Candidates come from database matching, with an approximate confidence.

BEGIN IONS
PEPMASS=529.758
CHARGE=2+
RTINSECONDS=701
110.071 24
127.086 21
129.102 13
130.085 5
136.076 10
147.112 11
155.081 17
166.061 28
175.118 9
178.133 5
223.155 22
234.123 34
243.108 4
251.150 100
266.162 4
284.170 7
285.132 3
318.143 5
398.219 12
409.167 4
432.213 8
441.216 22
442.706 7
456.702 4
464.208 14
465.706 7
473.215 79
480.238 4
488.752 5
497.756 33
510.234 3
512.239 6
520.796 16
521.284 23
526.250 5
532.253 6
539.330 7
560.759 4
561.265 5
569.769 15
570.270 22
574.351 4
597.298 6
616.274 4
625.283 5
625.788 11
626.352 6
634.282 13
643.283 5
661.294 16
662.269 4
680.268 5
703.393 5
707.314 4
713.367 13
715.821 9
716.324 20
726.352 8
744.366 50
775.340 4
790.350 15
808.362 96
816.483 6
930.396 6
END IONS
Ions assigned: 147.112 is y1+ +K, 284.170 is y2+ +H, 532.253 is y4+ +M[Oxidation]T, 661.294 is y5+ +E, 808.362 is y6+ +F, 473.215 is y7++ +H, 251.150 is b2+ +LH, 398.219 is b3+ +F, 775.340 is b6+ +EM[Oxidation]T, 456.702 is b7++ +H, 129.102 is y1-H2O+, 130.085 is y1-NH3+, 266.162 is y2-H2O+, 597.298 is y5-CH4SO+, 643.283 is y5-H2O+, 744.366 is y6-CH4SO+, 790.350 is y6-H2O+, 441.216 is y7-CH4SO++, 464.208 is y7-H2O++, 223.155 is a2+, 497.756 is p-CH4SO++, 285.132 is internal HF, 110.071 is H immonium
Peptide: LHFEM[Oxidation]THK
Confidence: high, 99%
Not ruled out: none
Mods: oxidation on M5 | Calculated mass: 1057.5015 Da | Protein: A-kinase anchor protein 3 (AKAP3, O75969) | Location: 97-104 | Observed mass: 1057.501 Da

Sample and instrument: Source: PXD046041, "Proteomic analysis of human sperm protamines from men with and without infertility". Sample species: Homo sapiens. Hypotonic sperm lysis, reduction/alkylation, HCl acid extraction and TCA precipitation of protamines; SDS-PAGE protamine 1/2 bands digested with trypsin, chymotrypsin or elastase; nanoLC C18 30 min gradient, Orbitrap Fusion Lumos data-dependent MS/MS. Recorded for this sample: material: sperm; extract: acid-extracted protamines, gel bands of protamine 1 and 2. Protein cleavage by trypsin. Measured on Orbitrap Fusion Lumos.